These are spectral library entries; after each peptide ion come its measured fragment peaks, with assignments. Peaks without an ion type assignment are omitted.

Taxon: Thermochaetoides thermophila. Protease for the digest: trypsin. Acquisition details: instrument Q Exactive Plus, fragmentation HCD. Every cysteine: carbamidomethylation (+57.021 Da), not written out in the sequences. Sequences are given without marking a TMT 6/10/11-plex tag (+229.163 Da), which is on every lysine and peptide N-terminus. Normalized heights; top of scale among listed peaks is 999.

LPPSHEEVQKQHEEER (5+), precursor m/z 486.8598
(110.071,782) (imm. H)
(175.118,185) (y1)
(225.098,67) (internal-SH)
(230.170,377) (intact tag)
(259.092,46) (internal-EE)
(267.108,69) (internal-HE)
(282.144,45) (internal-PPS)
(304.160,164) (y2)
(315.259,79) (a1)
(343.253,999) (b1)
(350.155,85) (y5²⁺)
(381.228,80) (b5²⁺)
(433.202,163) (y3)
(440.307,65) (b2)
(445.750,106) (b6²⁺)
(483.256,61) (precursor-H2O⁵⁺)
(483.458,167) (precursor-NH3⁵⁺)
(483.658,102) (precursor-NH3⁵⁺ isotope)
(483.859,69) (precursor-NH3⁵⁺ 2nd isotope)
(510.270,204) (b7²⁺)
(535.312,93) (b10³⁺)
(544.236,53) (y4-H2O)
(557.281,120) (y11³⁺)
(559.802,52) (b8²⁺)
(562.245,277) (y4)
(577.998,108) (b11³⁺)
(592.812,106) (y7²⁺)
(596.395,48) (a4)
(602.968,160) (y12³⁺)
(606.380,84) (b4-H2O)
(624.390,278) (b4)
(631.979,75) (y13³⁺)
(632.312,104) (y13³⁺ isotope)
(656.843,76) (y8²⁺)
(699.304,211) (y5)
(706.377,72) (y9²⁺)
(770.897,148) (y10²⁺)
(810.334,47) (y6-NH3)
(826.909,71) (y11-NH3²⁺)
(835.419,258) (y11²⁺)
Conf.: 0.99

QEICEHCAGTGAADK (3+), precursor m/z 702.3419
(110.071,486) (imm. H)
(133.043,107) (imm. C(cam))
(230.170,245) (intact tag)
(232.075,46) (internal-CA)
(298.096,40) (internal-HC)
(358.227,72) (b1)
(376.274,577) (y1)
(487.270,173) (b2)
(491.302,232) (y2)
(513.746,653) (b6²⁺)
(562.338,397) (y3)
(585.249,50) (b7-NH3²⁺)
(593.761,594) (b7²⁺)
(600.354,278) (b3)
(608.799,122) (y10²⁺)
(629.280,243) (b8²⁺)
(633.375,258) (y4)
(657.791,294) (b9²⁺)
(690.397,694) (y5)
(696.338,295) (precursor-H2O³⁺)
(699.309,219) (b10-H2O²⁺)
(708.314,83) (b10²⁺)
(727.820,88) (b11-H2O²⁺)
(728.319,90) (b11-H2O²⁺ isotope)
(732.389,47) (a4)
(736.824,135) (b11²⁺)
(760.384,283) (b4)
(772.344,116) (b12²⁺)
(791.445,320) (y6)
(807.864,49) (b13²⁺)
(830.455,74) (y7-H2O)
(848.466,816) (y7)
(861.431,194) (a5)
(865.375,80) (b14²⁺)
(874.392,39) (y14²⁺)
(889.427,999) (b5)
(901.493,67) (y8-H2O)
(919.503,686) (y8)
(998.493,84) (a6)
(1026.484,270) (b6)
(1061.529,42) (y9-H2O)
(1062.509,56) (y9-NH3)
(1079.533,416) (y9)
Conf.: 0.99

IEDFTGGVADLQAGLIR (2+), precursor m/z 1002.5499
(120.080,42) (imm. F)
(175.118,263) (y1)
(230.170,504) (intact tag)
(242.149,41) (internal-LQ)
(271.175,70) (y2-NH3)
(315.258,251) (a1)
(343.253,304) (b1)
(444.300,44) (a2)
(458.307,79) (y4)
(472.294,223) (b2)
(529.345,76) (y5)
(587.322,887) (b3)
(657.403,57) (y6)
(706.394,45) (a4)
(734.391,233) (b4)
(770.487,999) (y7)
(807.443,54) (a5)
(817.420,35) (b5-H2O)
(835.439,190) (b5)
(885.516,98) (y8)
(892.461,105) (b6)
(949.482,225) (b7)
(956.552,129) (y9)
(993.547,206) (precursor-H2O²⁺)
(1048.549,186) (b8)
(1055.620,45) (y10)
(1112.641,101) (y11)
(1119.589,109) (b9)
(1169.662,274) (y12)
(1234.613,538) (b10)
(1270.709,257) (y13)
(1347.699,92) (b11)
(1417.777,462) (y14)
(1475.753,66) (b12)
(1532.803,132) (y15)
(1546.788,39) (b13)
(1661.843,126) (y16)
Conf.: 0.99

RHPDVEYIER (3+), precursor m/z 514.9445
(110.071,208) (imm. H)
(112.087,43) (imm. R-NH3)
(136.075,144) (imm. Y)
(158.092,65) (y1-NH3)
(175.119,503) (y1)
(213.087,117) (internal-PD)
(230.170,108) (intact tag)
(253.655,68) (b2-NH3²⁺)
(262.168,89) (b2²⁺)
(287.134,61) (y2-NH3)
(310.694,42) (b3²⁺)
(359.694,266) (b4-NH3²⁺)
(368.207,999) (b4²⁺)
(386.270,179) (b1)
(417.244,76) (y3)
(473.748,69) (b6-NH3²⁺)
(482.263,368) (b6²⁺)
(506.303,284) (b2-NH3)
(508.938,104) (precursor-H2O³⁺)
(509.270,339) (precursor-NH3³⁺)
(510.753,119) (y8²⁺)
(563.795,484) (b7²⁺)
(580.308,298) (y4)
(620.337,249) (b8²⁺)
(684.858,324) (b9²⁺)
(709.350,319) (y5)
(808.419,844) (y6)
(923.446,203) (y7)
(963.520,62) (b6)
(1020.498,269) (y8)
(1126.585,49) (b7)
Conf.: 0.99